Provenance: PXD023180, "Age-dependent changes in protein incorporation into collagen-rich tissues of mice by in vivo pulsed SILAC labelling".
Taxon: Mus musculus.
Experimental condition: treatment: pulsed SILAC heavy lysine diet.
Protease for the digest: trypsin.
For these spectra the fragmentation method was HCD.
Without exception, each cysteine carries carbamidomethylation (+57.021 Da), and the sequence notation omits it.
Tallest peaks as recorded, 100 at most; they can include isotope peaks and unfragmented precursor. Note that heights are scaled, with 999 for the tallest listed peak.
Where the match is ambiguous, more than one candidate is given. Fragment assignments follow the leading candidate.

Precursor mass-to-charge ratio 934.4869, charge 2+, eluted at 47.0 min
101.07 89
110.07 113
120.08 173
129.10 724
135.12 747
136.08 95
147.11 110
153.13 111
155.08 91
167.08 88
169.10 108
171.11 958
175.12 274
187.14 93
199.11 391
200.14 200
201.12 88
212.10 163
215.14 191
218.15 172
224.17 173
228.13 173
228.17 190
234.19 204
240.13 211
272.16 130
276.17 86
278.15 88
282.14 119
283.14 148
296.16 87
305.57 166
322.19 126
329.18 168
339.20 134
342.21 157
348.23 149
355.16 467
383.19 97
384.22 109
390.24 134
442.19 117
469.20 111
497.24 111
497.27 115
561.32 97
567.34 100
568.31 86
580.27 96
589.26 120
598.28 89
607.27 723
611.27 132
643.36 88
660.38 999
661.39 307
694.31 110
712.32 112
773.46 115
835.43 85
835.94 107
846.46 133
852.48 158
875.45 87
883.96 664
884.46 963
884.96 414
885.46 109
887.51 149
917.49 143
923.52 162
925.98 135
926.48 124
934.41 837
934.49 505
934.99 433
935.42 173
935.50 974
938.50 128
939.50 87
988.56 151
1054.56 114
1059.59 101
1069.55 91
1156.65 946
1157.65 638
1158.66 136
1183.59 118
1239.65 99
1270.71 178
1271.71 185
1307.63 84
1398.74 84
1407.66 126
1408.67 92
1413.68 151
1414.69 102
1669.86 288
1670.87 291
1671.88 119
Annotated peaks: 175.12: y1 +R | 322.19: y2 +F | 660.38: y5 +PLQ | 773.46: y6 +I | 887.51: y7 +N | 988.56: y8 +T | 1059.59: y9 +A | 1156.65: y10 +P | 1398.74: y12 +QN | 1669.86: y15 +PSS | 835.43: y15²⁺ | 883.96: y16²⁺ +P | 199.11: b2 +TP | 296.16: b3 +P | 383.19: b4 +S | 598.28: b6 +SQ | 712.32: b7 +N | 643.36: y5-NH3 | 875.45: y16-NH3²⁺ | 278.15: b3-H2O | 580.27: b6-H2O | 694.31: b7-H2O | 171.11: a2 | 925.98: p-NH3²⁺ | 282.14: internal PPS | 283.14: internal NPA | 329.18: internal TNI | 339.20: internal PLQ | 101.07: immonium Q | 120.08: immonium F | 661.39: y5 13C | 835.94: y15²⁺ 13C | 884.46: y16²⁺ 13C | 884.96: y16²⁺ 13C2 | 885.46: y16²⁺ 13C3 | 926.48: p-NH3²⁺ 13C | 1157.65: y10 13C | 1158.66: y10 13C2 | 1670.87: y15 13C | 1671.88: y15 13C2
Proposed sequence: TPPSSQNPATNIPLQFR [firm]
PTMs: none
Molecular formula: C82H130N24O26
Calculated monoisotopic mass: 1866.9588 Da
Bonds covered: 14 of 16
Protein match: Neutrophilic granule protein (Ngp, O08692)
Species: Mus musculus
Neutral mass: 1866.959 Da
Stretches of unproven order: P13-Q15